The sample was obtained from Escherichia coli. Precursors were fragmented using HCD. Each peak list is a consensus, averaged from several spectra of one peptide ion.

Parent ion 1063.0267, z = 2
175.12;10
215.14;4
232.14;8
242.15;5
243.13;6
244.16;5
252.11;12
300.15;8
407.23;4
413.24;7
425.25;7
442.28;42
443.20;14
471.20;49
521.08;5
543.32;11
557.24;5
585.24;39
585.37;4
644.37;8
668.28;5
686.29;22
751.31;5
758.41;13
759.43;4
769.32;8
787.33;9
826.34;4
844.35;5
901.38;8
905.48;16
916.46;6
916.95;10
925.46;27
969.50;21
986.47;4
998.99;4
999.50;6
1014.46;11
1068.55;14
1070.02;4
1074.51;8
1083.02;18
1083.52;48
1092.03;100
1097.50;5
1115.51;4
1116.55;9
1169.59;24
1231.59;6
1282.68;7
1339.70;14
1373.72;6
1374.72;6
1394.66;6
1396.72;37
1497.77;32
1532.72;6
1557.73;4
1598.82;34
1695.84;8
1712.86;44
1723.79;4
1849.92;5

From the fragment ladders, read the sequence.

A precursor at m/z 1063.0267 with charge 2+ means a neutral mass of 2124.039 Da.

Take water plus a proton (19.018) as the start and read the y series from the C-terminus:
y1 175.12: +156.10 = R
y2 232.14: +57.02 = G
y4 442.28: +210.14 = possibly L/I + P
y5 543.32: +101.04 = T
y6 644.37: +101.05 = T
y7 758.41: +114.04 = N
y8 905.48: +147.07 = F
y9 1068.55: +163.07 = Y
y10 1169.59: +101.04 = T
y11 1282.68: +113.09 = L/I
y12 1339.70: +57.02 = G
y13 1396.72: +57.02 = G
y14 1497.77: +101.05 = T
y15 1598.82: +101.05 = T
y16 1712.86: +114.04 = N
y17 1849.92: +137.06 = H
Interval from the last y ion to the full peptide (MH+): 275.13 = possibly F + Q, or K + M(+15.99)

Together the steps give [275.13 Da]HNTTGGLTYFNTT[210.14 Da]GR, with each open stretch written as its mass. Any L could be I.

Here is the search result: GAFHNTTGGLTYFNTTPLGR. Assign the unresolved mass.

275.13: GAF, 275.127 by calculation
210.14: PL, 210.137 by calculation
Calculated mass 2124.039 Da; observed 2124.039 Da.

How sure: secure
Peaks accounted for: 175.12 y1, 215.14 internal LT, 232.14 y2, 252.11 internal HN, 300.15 internal TTP, 413.24 internal TTPL, 425.25 y4-NH3, 442.28 y4, 543.32 y5, 644.37 y6, 758.41 y7, 759.43 y7 isotope, 769.32 b8-NH3, 826.34 b9-NH3, 905.48 y8, 916.46 y17-H2O 2+, 916.95 y17-NH3 2+, 925.46 y17 2+, 998.99 y18 2+, 999.50 y18 2+ isotope, 1068.55 y9, 1169.59 y10, 1282.68 y11, 1339.70 y12, 1396.72 y13, 1497.77 y14, 1598.82 y15, 1695.84 y16-NH3, 1712.86 y16, 1849.92 y17